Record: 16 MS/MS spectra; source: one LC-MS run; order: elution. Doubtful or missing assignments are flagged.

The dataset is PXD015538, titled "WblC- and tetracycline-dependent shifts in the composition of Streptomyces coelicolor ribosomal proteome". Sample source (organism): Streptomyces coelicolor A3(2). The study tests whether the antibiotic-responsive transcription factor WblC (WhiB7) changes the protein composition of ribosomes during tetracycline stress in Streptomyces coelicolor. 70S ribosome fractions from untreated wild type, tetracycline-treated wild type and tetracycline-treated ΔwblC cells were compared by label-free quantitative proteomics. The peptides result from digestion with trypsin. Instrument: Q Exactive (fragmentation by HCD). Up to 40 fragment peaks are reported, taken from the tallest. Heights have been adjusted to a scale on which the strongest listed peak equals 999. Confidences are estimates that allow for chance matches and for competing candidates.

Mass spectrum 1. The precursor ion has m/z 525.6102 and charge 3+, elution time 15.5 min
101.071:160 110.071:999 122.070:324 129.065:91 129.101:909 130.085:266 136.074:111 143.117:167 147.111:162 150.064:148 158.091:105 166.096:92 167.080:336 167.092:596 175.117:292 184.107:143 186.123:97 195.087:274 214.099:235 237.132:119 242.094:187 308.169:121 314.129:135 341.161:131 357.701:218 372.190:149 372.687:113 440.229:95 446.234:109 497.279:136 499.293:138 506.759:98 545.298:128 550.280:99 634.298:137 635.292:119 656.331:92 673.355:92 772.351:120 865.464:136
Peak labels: 147.111: y1 +K, 446.234: y4 +NGQ, 545.298: y5 +V, 673.355: y6 +Q, 129.101: y1-18, 130.085: y1-17, 656.331: y6-17, 242.094: b2-18, 341.161: b3-18, 440.229: b4-18, 635.292: b6-17, 772.351: b7-17, 506.759: b9-18^2, 101.071: a1, 308.169: GHI internal, 110.071: immonium H
Call: QMVVHGHIQVNGQK (strong, 90%)
Bond coverage: 4 of 13

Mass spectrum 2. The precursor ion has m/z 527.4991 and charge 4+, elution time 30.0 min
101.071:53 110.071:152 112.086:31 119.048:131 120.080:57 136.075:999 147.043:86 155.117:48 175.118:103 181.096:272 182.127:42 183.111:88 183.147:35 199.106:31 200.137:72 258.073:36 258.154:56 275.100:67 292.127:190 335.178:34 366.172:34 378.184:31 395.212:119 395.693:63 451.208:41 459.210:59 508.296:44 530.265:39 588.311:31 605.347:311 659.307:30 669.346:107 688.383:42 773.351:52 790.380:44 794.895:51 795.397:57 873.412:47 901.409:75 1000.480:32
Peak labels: 175.118: y1 +R, 459.210: y3 +HM[Oxidation], 669.346: y5 +PL, 335.178: y5^2, 292.127: b2 +YQ, 258.154: y2-64, 395.212: y3-64, 508.296: y4-64, 605.347: y5-64, 275.100: b2-17, 530.265: PERF internal, 659.307: PERFE internal, 101.071: immonium Q, 110.071: immonium H, 112.086: immonium R-17, 120.080: immonium F, 136.075: immonium Y
Call: YQVPERFEGGQM[Oxidation]PLHM[Oxidation]R (strong, 90%)
Bond coverage: 4 of 16

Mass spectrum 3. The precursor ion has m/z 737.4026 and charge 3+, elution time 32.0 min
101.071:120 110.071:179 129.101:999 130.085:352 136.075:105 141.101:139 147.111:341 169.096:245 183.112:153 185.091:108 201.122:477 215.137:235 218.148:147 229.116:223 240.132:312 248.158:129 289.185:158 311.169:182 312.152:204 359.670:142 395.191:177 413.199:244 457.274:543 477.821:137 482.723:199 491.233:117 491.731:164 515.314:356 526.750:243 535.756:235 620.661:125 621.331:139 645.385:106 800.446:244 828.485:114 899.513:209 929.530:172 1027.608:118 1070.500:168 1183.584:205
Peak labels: 147.111: y1 +K, 218.148: y2 +A, 289.185: y3 +A, 457.274: y5 +PA, 800.446: y8 +TEI, 899.513: y9 +V, 1027.608: y10 +K, 1070.500: b9, 535.756: b9^2, 1183.584: b10 +I, 129.101: y1-18, 130.085: y1-17, 201.122: y2-17, 359.670: b6-17^2, 491.233: b8-18^2, 526.750: b9-18^2, 101.071: a1, 141.101: PA-28 internal, 169.096: PA internal, 240.132: PAA internal, 311.169: PAAA internal, 110.071: immonium H, 136.075: immonium Y
Call: QGHRQQYTAIKVTEIPAAAK (strong, 90%)
Bond coverage: 8 of 19

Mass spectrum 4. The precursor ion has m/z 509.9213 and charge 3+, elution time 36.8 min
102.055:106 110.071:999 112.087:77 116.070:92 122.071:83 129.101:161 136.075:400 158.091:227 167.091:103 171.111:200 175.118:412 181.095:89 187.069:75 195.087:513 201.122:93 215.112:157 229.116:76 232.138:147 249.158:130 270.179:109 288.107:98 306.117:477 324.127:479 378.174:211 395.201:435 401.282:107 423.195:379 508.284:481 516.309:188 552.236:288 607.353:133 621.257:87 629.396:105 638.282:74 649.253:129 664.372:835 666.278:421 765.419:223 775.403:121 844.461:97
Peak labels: 175.118: y1 +R, 232.138: y2 +G, 395.201: y3 +Y, 508.284: y4 +L, 607.353: y5 +V, 664.372: y6 +G, 765.419: y7 +T, 195.087: b2 +HG, 324.127: b3 +E, 423.195: b4 +V, 552.236: b5 +E, 666.278: b6 +N, 158.091: y1-17, 215.112: y2-17, 378.174: y3-17, 844.461: y8-18, 306.117: b3-18, 649.253: b6-17, 167.091: a2, 638.282: a6, 187.069: GE internal, 201.122: EV-28 internal, 229.116: EV internal, 270.179: GVL internal, 102.055: immonium E, 110.071: immonium H, 112.087: immonium R-17, 136.075: immonium Y
Call: HGEVENPTGVLYGR (very strong, 99%)
Bond coverage: 12 of 13

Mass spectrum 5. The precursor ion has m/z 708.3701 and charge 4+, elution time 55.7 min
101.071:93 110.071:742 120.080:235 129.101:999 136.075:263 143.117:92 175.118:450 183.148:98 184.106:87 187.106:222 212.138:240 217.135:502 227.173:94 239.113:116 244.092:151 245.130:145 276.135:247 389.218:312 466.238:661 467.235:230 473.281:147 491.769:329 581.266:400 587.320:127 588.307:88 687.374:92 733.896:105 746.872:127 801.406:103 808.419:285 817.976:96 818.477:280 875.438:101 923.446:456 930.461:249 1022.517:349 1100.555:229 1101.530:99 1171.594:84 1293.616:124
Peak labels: 175.118: y1 +R, 466.238: y4 +GYA, 581.266: y5 +D, 808.419: y7 +VK, 923.446: y8 +D, 1022.517: y9 +V, 1293.616: y12 +GDV, 746.872: y15^2 +GAA, 875.438: y18^2 +SGL, 276.135: b2 +M[Oxidation]K, 389.218: b3 +I, 491.769: b8^2, 733.896: b14^2, 212.138: b2-64, 187.106: VS internal, 227.173: II internal, 239.113: TH internal, 244.092: AGD internal, 110.071: immonium H, 136.075: immonium Y
Call: M[Oxidation]KIILTHEVSGLGAAGDVVDVKDGYAR (strong, 90%)
Bond coverage: 13 of 26

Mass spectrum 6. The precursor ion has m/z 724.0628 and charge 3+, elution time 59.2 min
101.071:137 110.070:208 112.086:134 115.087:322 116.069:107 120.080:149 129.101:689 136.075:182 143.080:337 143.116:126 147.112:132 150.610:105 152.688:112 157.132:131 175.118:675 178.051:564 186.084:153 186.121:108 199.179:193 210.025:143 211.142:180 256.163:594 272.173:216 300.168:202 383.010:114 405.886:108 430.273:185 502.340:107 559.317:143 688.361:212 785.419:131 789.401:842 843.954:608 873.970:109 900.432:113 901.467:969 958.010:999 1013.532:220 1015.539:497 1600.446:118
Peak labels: 175.118: y1 +R, 430.273: y4 +LAA, 559.317: y5 +E, 688.361: y6 +E, 789.401: y7 +T, 843.954: y15^2, 901.467: y16^2 +D, 958.010: y17^2 +L, 143.080: b2 +AA, 256.163: b3 +I, 300.168: y3-17, 115.087: a2, 186.084: QG internal, 186.121: GK internal, 101.071: immonium Q, 112.086: immonium R-17
Call: AAILDSVREQGKLTEELAAR (strong, 90%)
Bond coverage: 9 of 19

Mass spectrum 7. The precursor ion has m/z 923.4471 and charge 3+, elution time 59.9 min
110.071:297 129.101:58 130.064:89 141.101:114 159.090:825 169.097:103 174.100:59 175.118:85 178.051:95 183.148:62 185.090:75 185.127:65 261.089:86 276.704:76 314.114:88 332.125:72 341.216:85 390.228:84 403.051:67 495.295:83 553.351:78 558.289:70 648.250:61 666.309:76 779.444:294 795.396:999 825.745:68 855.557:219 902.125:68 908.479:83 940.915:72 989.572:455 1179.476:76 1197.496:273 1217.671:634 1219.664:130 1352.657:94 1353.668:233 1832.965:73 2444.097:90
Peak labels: 553.351: y4, 779.444: y6 +PE, 390.228: y6^2, 989.572: y8 +PL, 495.295: y8^2, 1217.671: y10 +PM, 666.309: b7, 1197.496: b12, 129.101: y1-18, 1179.476: b12-18, 141.101: PA-28 internal, 169.097: PA internal, 110.071: immonium H, 159.090: immonium W
Call: SAVHEAAEESGEPAWPMPLPEHLRK (strong, 90%)
Bond coverage: 6 of 24

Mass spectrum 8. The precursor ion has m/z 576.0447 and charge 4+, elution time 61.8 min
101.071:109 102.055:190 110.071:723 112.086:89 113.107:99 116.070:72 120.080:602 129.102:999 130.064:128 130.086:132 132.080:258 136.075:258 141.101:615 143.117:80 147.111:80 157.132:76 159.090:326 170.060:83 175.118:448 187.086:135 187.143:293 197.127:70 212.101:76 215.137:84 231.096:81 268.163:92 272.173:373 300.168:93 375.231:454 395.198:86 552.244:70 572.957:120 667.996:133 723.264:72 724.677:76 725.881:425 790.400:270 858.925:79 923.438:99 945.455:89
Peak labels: 175.118: y1 +R, 375.231: y3 +VT, 725.881: y13^2, 790.400: y14^2 +E, 858.925: y15^2 +H, 572.957: y15^3, 667.996: y18^3 +LGD, 300.168: b2 +LW, 272.173: a2, 231.096: TE internal, 102.055: immonium E, 110.071: immonium H, 112.086: immonium R-17, 136.075: immonium Y, 159.090: immonium W
Call: LWLGDHEATEYRGAVLDVTR (moderate, 75%)

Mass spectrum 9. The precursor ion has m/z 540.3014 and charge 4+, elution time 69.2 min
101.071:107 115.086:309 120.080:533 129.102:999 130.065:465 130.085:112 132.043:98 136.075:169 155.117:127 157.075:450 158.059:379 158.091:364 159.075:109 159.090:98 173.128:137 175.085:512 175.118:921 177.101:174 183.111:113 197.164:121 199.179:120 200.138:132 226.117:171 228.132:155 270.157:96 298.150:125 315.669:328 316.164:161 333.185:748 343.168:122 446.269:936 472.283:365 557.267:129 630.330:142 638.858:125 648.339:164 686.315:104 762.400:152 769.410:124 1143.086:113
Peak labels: -
Call: unidentified

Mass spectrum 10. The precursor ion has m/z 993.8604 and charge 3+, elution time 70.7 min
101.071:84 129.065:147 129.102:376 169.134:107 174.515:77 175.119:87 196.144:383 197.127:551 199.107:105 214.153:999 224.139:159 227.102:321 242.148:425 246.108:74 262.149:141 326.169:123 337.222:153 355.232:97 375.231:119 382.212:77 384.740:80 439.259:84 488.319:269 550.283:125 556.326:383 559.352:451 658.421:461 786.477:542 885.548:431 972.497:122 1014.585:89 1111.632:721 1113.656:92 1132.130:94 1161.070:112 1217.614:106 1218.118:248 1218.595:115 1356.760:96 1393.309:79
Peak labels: -
Call: none found

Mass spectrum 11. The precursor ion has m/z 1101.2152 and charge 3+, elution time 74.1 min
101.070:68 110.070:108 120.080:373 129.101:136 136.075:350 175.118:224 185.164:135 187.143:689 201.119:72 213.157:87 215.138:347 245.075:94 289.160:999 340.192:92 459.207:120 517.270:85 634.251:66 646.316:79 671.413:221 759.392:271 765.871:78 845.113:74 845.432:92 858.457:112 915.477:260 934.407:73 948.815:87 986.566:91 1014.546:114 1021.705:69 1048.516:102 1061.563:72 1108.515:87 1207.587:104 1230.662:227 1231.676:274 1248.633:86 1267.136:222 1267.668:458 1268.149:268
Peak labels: 175.118: y1 +R, 289.160: y2 +N, 517.270: y4 +LD, 646.316: y5 +E, 759.392: y6 +L, 858.457: y7 +V, 986.566: y8 +K, 1230.662: y10 +PF, 915.477: y15^2, 1267.136: y21^2, 215.138: b2 +TL, 459.207: b4 +ED, 1108.515: b9, 1207.587: b10 +V, 187.143: a2, 185.164: VL-28 internal, 213.157: VL internal, 245.075: ED internal, 101.070: immonium Q, 110.070: immonium H, 120.080: immonium F, 136.075: immonium Y, 1231.676: y10 isotope
Call: TLEDYFPNKVHQQEVNEPFKVLELDNR (very strong, 99%)
Bond coverage: 14 of 26

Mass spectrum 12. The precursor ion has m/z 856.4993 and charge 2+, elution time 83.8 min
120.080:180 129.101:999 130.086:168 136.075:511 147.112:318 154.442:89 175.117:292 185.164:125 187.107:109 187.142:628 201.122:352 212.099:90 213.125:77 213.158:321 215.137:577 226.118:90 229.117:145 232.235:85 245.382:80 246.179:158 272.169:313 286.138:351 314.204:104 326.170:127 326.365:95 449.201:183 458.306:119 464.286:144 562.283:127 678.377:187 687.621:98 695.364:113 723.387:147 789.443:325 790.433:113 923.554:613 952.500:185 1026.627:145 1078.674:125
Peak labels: 147.112: y1 +K, 246.179: y2 +V, 923.554: y9, 229.117: b2 +DL, 286.138: b3 +G, 449.201: b4 +Y, 562.283: b5 +L, 789.443: b7 +KV, 129.101: y1-18, 130.086: y1-17, 201.122: a2, 464.286: PPGLV internal, 136.075: immonium Y
Call: DLGYLKVPPGLVVDVK (strong, 90%)
Bond coverage: 7 of 15

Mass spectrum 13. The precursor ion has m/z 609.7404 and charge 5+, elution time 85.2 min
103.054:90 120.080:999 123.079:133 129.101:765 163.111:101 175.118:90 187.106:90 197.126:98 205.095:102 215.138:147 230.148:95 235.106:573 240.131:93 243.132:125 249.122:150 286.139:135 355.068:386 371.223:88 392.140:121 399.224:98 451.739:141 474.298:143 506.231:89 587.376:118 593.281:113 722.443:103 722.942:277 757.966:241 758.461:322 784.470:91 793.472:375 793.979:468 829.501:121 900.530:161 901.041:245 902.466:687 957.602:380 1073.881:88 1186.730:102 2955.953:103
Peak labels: 175.118: y1 +R, 474.298: y4 +VLS, 587.376: y5 +L, 829.501: y7 +EL, 957.602: y8 +K, 1186.730: y10 +TK, 722.443: y13^2 +SGL, 757.966: y14^2 +A, 793.472: y15^2 +A, 900.530: y17^2 +DV, 371.223: b3 +LKE, 784.470: y15-18^2, 286.139: DVA internal, 392.140: DFE internal, 120.080: immonium F, 758.461: y14^2 isotope, 793.979: y15^2 isotope
Call: LKELEQIDFEDVAASGLTKKELLVLSR (strong, 90%)
Bond coverage: 11 of 26

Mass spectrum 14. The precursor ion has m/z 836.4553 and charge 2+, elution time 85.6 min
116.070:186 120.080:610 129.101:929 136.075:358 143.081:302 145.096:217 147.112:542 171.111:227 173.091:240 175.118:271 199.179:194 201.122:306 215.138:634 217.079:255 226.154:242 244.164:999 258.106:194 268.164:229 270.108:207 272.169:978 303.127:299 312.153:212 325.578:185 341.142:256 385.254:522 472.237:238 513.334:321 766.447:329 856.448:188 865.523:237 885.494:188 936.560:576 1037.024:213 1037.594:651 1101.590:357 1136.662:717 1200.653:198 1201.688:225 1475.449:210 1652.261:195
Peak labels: 175.118: y1 +R, 272.169: y2 +P, 385.254: y3 +L, 143.081: b2 +AA, 258.106: b3 +D, 472.237: b5 +TL, 766.447: y7-64, 865.523: y8-64, 936.560: y9-64, 341.142: b4-18
Call: AADTLVTAVM[Oxidation]QGLLPR (strong, 90%)
Bond coverage: 6 of 15

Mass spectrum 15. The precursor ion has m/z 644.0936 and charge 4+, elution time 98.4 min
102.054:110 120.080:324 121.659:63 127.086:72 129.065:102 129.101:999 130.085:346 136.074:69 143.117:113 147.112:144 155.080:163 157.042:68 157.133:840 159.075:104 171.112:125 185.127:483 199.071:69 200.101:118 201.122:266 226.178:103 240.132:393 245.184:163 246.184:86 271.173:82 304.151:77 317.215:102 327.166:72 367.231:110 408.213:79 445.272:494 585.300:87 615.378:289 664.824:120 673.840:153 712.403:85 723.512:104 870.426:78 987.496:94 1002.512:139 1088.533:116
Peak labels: 147.112: y1 +K, 317.215: y3 +AV, 445.272: y5 +GA, 615.378: y7 +GL, 1002.512: y11, 129.101: y1-18, 130.085: y1-17, 240.132: b2-18, 664.824: b11-17^2, 102.054: a1, 200.101: GAA internal
Call: EKTMTERLLNELLDASNGLGAAVK (strong, 90%)
Bond coverage: 5 of 23

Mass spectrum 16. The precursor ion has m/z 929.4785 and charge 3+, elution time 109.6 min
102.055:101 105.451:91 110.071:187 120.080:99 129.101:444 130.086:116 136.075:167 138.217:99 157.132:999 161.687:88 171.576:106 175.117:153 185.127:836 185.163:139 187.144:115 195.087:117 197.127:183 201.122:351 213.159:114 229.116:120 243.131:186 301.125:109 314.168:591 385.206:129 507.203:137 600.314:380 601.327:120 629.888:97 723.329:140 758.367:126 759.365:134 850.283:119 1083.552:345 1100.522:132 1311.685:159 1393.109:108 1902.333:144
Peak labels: -
Call: unidentified